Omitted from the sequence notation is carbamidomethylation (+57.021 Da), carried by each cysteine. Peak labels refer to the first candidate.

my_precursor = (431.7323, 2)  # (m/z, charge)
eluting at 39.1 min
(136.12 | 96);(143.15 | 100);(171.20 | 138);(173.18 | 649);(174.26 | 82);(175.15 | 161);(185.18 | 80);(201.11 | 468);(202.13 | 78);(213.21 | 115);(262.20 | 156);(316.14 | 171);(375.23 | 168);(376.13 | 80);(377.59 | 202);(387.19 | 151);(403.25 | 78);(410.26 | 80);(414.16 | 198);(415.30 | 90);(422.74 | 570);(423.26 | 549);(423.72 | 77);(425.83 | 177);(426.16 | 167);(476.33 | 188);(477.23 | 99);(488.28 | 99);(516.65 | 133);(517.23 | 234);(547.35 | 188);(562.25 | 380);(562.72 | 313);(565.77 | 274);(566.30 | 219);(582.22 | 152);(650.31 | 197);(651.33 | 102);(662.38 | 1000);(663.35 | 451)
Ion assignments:
* 476.33 = y4
* 547.35 = y5
* 662.38 = y6
* 375.23 = y7++
* 201.11 = b2
* 316.14 = b3
* 387.19 = b4
* 173.18 = a2
* 422.74 = p-H2O++
* 663.35 = y6 13C
Peptide matches:
* LSDASKNK (prob. 0.80)
* TVDSLTAR (prob. 0.10)
Measured neutral mass: 861.450 Da

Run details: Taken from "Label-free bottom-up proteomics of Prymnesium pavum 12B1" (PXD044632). Sample source (organism): Prymnesium parvum. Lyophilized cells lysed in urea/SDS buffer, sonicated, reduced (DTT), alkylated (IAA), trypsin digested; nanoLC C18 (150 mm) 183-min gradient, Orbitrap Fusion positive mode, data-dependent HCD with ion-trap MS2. Sample conditions: strain: 12B1; material: lyophilized cell pellet; extract: tryptic peptides (urea/SDS lysate). Protease: trypsin. Instrument: Orbitrap Fusion, CID. Fragment m/z values are accurate only to about 0.5.